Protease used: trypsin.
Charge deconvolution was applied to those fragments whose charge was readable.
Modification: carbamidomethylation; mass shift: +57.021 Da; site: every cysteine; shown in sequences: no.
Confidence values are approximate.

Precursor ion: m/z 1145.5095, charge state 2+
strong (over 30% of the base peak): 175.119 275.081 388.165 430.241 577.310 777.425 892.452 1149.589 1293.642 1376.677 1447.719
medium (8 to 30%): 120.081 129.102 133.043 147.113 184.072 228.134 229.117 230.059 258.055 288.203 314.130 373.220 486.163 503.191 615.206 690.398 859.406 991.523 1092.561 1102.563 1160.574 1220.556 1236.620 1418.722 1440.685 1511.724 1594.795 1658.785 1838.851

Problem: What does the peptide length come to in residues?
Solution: Its length is 21 residues.

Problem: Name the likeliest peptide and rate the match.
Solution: CNLDEFAM[Oxidation]GSGTVDSIFGPTR [99%]

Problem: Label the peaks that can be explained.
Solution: 175.119: y1+, 373.220: y3+, 430.241: y4+, 577.310: y5+, 690.398: y6+, 777.425: y7+, 892.452: y8+, 991.523: y9+, 1092.561: y10+, 1149.589: y11+, 1236.620: y12+, 1293.642: y13+, 1440.685: y14+, 1511.724: y15+, 1658.785: y16+, 275.081: b2+, 388.165: b3+, 503.191: b4+, 1376.677: y14-CH4SO+, 1447.719: y15-CH4SO+, 1594.795: y16-CH4SO+, 1838.851: y18-CH4SO+, 258.055: b2-NH3+, 486.163: b4-NH3+, 615.206: b5-NH3+, 133.043: a1+, 228.134: int. NL, 229.117: int. LD, 120.081: immonium F